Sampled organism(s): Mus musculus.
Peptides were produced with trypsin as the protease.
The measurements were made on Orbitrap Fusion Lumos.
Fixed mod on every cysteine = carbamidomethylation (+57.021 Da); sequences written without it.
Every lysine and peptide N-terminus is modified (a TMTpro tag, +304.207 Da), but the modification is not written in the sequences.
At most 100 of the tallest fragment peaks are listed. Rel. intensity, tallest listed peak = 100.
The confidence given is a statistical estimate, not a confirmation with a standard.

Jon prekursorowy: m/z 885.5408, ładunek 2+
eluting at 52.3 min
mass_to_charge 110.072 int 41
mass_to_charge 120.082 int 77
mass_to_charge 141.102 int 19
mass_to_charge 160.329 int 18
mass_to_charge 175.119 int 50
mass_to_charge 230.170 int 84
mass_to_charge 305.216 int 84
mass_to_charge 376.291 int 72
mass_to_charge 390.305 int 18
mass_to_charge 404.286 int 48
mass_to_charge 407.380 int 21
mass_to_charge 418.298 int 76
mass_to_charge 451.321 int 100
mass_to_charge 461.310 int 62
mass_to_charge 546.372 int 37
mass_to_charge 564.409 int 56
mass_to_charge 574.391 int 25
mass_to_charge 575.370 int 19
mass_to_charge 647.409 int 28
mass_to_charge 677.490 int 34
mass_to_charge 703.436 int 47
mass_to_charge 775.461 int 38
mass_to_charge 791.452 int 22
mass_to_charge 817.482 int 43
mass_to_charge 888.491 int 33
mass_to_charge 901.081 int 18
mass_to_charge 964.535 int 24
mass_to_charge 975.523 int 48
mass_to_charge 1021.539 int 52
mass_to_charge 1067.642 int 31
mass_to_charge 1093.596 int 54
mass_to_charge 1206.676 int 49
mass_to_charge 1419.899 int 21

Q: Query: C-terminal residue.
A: Lysine (K)

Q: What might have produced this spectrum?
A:
* VGIENFELLK (confidence 0.99)

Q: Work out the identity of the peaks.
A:
* 120.08 = F immonium
* 305.22 = intact tag
* 376.29 = a1+
* 404.29 = b1+
* 451.32 = y1+
* 461.31 = b2+
* 564.41 = y2+
* 574.39 = b3+
* 677.49 = y3+
* 703.44 = b4+
* 817.48 = b5+
* 964.54 = b6+
* 1067.64 = y6+
* 1093.60 = b7+
* 1206.68 = b8+

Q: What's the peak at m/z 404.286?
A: The ion b1+ accounts for m/z 404.286: the first residue (V), charge 1+.

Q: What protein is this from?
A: Ribosomal protein S6 kinase alpha-5 (Rps6ka5, Q8C050), residues 43 to 52.

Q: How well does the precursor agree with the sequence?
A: theoretical_mz=885.5365; error=+4.9 ppm.